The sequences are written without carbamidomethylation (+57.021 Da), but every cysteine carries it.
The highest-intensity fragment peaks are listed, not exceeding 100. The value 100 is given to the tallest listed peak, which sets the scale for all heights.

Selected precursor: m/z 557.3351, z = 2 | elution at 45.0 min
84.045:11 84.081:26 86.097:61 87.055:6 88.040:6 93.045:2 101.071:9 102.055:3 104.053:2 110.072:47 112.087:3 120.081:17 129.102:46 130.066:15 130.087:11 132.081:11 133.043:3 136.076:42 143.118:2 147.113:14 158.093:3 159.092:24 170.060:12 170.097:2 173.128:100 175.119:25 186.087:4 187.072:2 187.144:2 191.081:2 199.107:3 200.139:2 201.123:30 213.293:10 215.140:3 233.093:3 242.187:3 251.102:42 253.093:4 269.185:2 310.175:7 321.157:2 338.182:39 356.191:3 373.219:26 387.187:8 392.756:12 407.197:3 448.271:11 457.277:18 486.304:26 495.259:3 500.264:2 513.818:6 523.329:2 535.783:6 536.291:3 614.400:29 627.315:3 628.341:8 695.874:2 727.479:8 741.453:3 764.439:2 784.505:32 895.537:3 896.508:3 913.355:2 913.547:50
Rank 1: SIEGLKLPTR - secure, 99%
PTMs: none; Chemical formula: C49H88N14O15; Mass error: +0.3 ppm; Intensity explained: 54%; Cleavages seen: 8 of 9; Protein: Fibrinogen C-terminal domain-containing protein (DPMN_007927, A0A9D4MU65); Location: 83-92; Organism: Dreissena polymorpha; Observed mass: 1112.656 Da
Peak annotations:
mz,ion
173.128,a2
86.097,immonium L/I
913.547,y8
784.505,y7
201.123,b2
614.400,y5
84.081,immonium K-NH3
486.304,y4
373.219,y3
175.119,y1
457.277,y8 2+
392.756,y7 2+
84.045,immonium E-H2O
448.271,y8-H2O 2+
727.479,y6
387.187,b4
513.818,y9 2+
741.453,b7
158.093,y1-NH3
356.191,y3-NH3
199.107,PT internal
896.508,y8-NH3
102.055,immonium E
112.087,immonium R-NH3
242.187,LK internal
895.537,y8-H2O
187.072,EG internal
500.264,b5

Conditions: Sample species: Dreissena polymorpha. Proteolytic enzyme: trypsin. MS instrument: Q Exactive HF.